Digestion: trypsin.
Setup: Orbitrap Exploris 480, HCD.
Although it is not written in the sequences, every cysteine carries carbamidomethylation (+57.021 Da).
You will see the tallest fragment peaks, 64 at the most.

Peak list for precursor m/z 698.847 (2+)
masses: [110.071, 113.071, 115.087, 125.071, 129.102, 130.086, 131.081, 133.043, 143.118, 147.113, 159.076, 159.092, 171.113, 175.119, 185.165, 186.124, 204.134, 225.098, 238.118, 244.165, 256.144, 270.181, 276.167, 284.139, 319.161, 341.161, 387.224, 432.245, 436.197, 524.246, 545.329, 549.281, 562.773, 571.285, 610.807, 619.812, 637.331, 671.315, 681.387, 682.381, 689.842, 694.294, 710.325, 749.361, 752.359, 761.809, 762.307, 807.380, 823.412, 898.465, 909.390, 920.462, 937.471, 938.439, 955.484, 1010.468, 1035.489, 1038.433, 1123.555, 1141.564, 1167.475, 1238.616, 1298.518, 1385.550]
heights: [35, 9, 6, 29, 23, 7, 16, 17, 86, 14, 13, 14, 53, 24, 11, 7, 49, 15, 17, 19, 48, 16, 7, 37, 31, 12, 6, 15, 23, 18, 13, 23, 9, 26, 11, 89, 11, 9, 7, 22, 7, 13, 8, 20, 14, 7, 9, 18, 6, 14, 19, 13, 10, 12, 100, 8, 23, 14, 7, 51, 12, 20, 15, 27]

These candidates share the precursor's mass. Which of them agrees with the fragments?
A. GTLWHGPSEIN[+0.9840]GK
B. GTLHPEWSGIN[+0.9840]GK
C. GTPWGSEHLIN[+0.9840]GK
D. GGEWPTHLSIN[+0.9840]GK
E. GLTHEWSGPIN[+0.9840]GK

Choose C, GTPWGSEHLIN[+0.9840]GK. Matched fragment ions of the b and y series: 8 for A, 7 for B, 13 for C, 4 for D and 5 for E.

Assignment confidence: confident
Fragment annotation: 955.48: y9+ | 619.81: y11++ | 1141.56: y10+ | 204.13: y2+ | 256.14: int PW-CO | 284.14: int PW | 110.07: imm(H) | 319.16: y3+ | 571.29: y10++ | 129.10: y1-H2O+ | 682.38: y6+ | 1238.62: y11+ | 238.12: b3-H2O+ | 131.08: a2+ | 432.25: y4+ | 147.11: y1+ | 898.47: y8+ | 159.09: imm(W) | 694.29: int PWGSEH | 159.08: b2+ | 545.33: y5+ | 341.16: int PWG | 610.81: y11-H2O++ | 937.47: y9-H2O+ | 562.77: y10-NH3++ | 1123.56: y10-H2O+ | 186.12: y2-H2O+ | 130.09: y1-NH3+ | 689.84: parent-H2O++